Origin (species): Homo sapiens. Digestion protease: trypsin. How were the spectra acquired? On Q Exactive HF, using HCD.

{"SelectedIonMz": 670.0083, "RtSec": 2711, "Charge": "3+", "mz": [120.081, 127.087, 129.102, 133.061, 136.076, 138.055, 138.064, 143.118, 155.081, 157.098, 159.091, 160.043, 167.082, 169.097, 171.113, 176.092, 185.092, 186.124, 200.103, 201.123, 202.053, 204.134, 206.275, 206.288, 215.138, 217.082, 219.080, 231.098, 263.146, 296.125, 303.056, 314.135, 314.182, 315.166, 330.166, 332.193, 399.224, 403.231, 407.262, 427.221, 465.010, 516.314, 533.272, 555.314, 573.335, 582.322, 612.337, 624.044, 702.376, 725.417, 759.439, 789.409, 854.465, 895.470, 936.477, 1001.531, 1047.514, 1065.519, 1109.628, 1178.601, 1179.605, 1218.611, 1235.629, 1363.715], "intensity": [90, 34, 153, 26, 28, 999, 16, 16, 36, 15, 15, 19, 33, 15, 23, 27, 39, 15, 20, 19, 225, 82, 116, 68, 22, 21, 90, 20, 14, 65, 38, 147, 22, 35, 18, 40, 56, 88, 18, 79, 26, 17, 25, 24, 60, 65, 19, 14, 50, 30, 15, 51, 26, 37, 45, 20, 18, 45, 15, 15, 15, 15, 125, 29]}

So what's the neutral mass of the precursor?
Multiplying (m/z − 1.00728) by 3 gives a neutral mass of 2007.003 Da.

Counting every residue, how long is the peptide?
19 residues in total.

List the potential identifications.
{"AM[Oxidation]PSEIKGLEFSEGLAQGK": "secure, 99%"}

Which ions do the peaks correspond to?
- 129.102: y1-H2O
- 314.135: int. PSE
- 1235.629: y12
- 219.080: b2
- 120.081: imm(F)
- 403.231: y4
- 204.134: y2
- 427.221: int. PSEI
- 296.125: int. PSE-H2O
- 573.335: y6
- 789.409: y8
- 702.376: y7
- 1065.519: y10
- 936.477: y9
- 332.193: y3
- 895.470: y17^2
- 155.081: b2-CH4SO
- 315.166: y3-NH3
- 1363.715: y13
- 555.314: int. PSEIK
- 314.182: y3-H2O
- 612.337: int. PSEIKG
- 330.166: int. SEI
- 1047.514: y10-H2O
- 516.314: y5
- 1179.605: y11 13C
- 1178.601: y11
- 186.124: y2-H2O

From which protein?
Noggin (NOG, Q13253), residues 115 to 133.